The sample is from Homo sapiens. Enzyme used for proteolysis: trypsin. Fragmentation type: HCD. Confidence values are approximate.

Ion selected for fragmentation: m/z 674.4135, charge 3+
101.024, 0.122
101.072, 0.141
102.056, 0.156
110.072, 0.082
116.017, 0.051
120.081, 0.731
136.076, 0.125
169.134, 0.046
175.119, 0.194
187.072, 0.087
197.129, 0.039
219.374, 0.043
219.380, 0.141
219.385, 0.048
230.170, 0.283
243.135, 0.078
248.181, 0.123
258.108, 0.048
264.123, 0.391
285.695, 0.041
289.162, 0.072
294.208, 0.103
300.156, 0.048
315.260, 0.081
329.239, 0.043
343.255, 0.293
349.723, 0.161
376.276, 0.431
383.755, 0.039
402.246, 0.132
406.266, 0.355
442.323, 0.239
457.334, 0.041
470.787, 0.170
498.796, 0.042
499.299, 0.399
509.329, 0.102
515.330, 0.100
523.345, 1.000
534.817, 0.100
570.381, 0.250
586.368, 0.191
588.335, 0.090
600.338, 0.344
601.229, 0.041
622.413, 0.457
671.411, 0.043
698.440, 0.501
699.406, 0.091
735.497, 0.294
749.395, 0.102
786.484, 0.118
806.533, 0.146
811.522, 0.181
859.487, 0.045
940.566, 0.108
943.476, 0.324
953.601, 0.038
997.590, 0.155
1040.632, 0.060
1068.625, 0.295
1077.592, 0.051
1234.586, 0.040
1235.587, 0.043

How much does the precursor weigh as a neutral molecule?
Neutral mass: 2020.219 Da; formula: (m/z − 1.00728) × 3.

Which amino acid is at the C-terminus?
Lysine (K).

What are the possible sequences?
(tmt)-VIQQLEGAFALVFK(tmt)
Assignment confidence: 0.99

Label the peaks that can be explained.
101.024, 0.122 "?"
101.072, 0.141 "Q immonium"
102.056, 0.156 "E immonium"
110.072, 0.082 "?"
116.017, 0.051 "?"
120.081, 0.731 "F immonium"
136.076, 0.125 "?"
169.134, 0.046 "?"
175.119, 0.194 "?"
187.072, 0.087 "EG internal"
197.129, 0.039 "?"
219.374, 0.043 "?"
219.380, 0.141 "?"
219.385, 0.048 "?"
230.170, 0.283 "whole tag"
243.135, 0.078 "LE internal"
248.181, 0.123 "?"
258.108, 0.048 "EGA internal"
264.123, 0.391 "?"
285.695, 0.041 "?"
289.162, 0.072 "?"
294.208, 0.103 "?"
300.156, 0.048 "LEG internal"
315.260, 0.081 "?"
329.239, 0.043 "b1"
343.255, 0.293 "?"
349.723, 0.161 "?"
376.276, 0.431 "y1"
383.755, 0.039 "?"
402.246, 0.132 "?"
406.266, 0.355 "?"
442.323, 0.239 "b2"
457.334, 0.041 "?"
470.787, 0.170 "?"
498.796, 0.042 "?"
499.299, 0.399 "?"
509.329, 0.102 "?"
515.330, 0.100 "?"
523.345, 1.000 "y2"
534.817, 0.100 "?"
570.381, 0.250 "b3"
586.368, 0.191 "?"
588.335, 0.090 "?"
600.338, 0.344 "?"
601.229, 0.041 "?"
622.413, 0.457 "y3"
671.411, 0.043 "?"
698.440, 0.501 "b4"
699.406, 0.091 "?"
735.497, 0.294 "y4"
749.395, 0.102 "?"
786.484, 0.118 "?"
806.533, 0.146 "y5"
811.522, 0.181 "b5"
859.487, 0.045 "?"
940.566, 0.108 "b6"
943.476, 0.324 "?"
953.601, 0.038 "y6"
997.590, 0.155 "b7"
1040.632, 0.060 "a8"
1068.625, 0.295 "b8"
1077.592, 0.051 "?"
1234.586, 0.040 "?"
1235.587, 0.043 "?"